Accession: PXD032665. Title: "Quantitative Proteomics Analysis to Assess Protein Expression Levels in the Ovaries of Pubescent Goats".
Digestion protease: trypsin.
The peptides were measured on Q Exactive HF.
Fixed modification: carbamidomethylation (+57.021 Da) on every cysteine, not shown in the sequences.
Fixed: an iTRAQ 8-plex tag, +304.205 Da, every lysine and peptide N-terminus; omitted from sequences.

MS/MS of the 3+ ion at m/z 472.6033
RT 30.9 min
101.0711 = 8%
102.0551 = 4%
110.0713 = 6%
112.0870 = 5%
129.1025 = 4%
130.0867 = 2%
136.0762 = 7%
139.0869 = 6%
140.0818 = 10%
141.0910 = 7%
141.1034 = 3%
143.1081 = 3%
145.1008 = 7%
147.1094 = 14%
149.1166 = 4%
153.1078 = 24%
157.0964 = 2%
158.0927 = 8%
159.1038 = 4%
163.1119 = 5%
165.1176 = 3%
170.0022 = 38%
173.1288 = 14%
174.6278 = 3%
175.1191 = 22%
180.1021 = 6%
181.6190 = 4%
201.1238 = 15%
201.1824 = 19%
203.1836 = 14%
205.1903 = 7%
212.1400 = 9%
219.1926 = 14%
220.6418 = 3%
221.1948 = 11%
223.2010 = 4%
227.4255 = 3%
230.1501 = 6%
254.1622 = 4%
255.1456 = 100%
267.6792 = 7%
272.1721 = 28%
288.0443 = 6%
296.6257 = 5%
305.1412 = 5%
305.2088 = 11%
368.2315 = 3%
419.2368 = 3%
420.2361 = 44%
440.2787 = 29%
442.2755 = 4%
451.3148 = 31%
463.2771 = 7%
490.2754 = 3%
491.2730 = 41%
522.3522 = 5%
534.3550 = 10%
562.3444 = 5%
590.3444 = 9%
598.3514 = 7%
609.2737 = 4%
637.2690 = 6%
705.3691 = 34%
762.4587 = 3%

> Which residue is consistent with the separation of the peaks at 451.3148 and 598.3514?
Observed 147.0366, residue mass 147.0354, matched to methionine (M) with oxidation.

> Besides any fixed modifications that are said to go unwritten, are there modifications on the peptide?
Yes. Modification list: oxidation on M6.

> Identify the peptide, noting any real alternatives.
#1 DAVDLM(+15.99)K	99%

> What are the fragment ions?
305.2088: intact tag; 420.2361: b1; 451.3148: y1; 463.2771: y5^2; 490.2754: y6-NH3^2; 491.2730: b2; 534.3550: y2-CH4SO; 562.3444: a3; 590.3444: b3; 598.3514: y2; 705.3691: b4; 762.4587: y4-CH4SO

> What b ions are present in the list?
b1, b2, b3 and b4.

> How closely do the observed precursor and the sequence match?
Error -5.0 ppm vs. calculated m/z 472.6057.

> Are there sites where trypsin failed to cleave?
It has none.